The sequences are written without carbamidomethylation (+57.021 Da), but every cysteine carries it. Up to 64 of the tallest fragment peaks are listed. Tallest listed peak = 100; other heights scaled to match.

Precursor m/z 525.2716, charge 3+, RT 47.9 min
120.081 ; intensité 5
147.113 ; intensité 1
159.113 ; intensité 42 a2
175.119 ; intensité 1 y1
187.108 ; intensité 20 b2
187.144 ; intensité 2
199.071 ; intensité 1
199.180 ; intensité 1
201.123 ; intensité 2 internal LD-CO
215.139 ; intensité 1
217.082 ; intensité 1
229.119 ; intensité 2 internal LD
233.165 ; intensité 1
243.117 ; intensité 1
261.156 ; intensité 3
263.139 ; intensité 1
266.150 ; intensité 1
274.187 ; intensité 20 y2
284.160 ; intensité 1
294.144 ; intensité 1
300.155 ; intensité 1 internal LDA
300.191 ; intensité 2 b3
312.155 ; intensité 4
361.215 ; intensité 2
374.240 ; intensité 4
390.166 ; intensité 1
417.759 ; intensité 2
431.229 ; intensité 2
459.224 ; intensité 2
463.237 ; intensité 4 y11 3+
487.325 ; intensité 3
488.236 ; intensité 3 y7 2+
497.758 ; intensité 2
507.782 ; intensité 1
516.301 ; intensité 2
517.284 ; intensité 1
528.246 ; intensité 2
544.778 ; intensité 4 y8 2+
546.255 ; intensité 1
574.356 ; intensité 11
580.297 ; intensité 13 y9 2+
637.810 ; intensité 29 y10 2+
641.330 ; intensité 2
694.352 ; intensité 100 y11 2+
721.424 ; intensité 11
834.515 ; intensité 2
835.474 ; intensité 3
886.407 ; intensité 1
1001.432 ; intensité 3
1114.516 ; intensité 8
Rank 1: SVLDALWEDRDVR
Match confidence: 0.99
Modified residues: none; Molecular formula: C68H108N20O23; Backbone bonds with an ion: 7 of 12; Neutral mass: 1572.793 Da; Order not fixed by the main ion series: S1-V2, W7-D11

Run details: Sample conditions: run type: standard. For these spectra the fragmentation method was HCD. Sample: chemically synthesised peptides.